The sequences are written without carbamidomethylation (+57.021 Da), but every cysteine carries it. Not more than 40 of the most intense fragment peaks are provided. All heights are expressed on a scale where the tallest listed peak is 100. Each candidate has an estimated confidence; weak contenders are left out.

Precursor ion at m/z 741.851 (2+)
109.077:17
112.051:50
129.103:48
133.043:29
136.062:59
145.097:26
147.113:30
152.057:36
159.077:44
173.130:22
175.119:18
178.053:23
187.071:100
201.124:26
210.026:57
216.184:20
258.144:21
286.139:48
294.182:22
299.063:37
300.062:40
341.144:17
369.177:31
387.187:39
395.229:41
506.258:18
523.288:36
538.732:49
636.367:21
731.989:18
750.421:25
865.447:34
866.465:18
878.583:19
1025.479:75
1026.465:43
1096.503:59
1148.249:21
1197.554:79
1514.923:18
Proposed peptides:
#1 DAVTACDNIQTFK | 99%
Chemical formula: C62H99N17O23S | Matched intensity: 59% | Neutral mass: 1481.687 Da | Specificity: one end was not made by the enzyme
Assigned peaks: b2 = 187.071; y10 = 1197.554; y8 = 1025.479; y9 = 1096.503; b3 = 286.139; y1-H2O = 129.103; a2 = 159.077; y3 = 395.229; b4 = 387.187; y4 = 523.288; y7 = 865.447; b4-H2O = 369.177; y1 = 147.113; immonium C(cam) = 133.043; int(VT) = 201.124; y6 = 750.421; int(VT-CO) = 173.130; y2 = 294.182; a3 = 258.144; y5 = 636.367; y4-NH3 = 506.258

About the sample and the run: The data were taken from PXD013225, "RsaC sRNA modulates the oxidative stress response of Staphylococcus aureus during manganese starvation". The sample was taken from Staphylococcus aureus. Conditions of this sample: material: cytoplasmic proteins; method: label-free nanoLC-MS/MS. Cleavage enzyme: trypsin.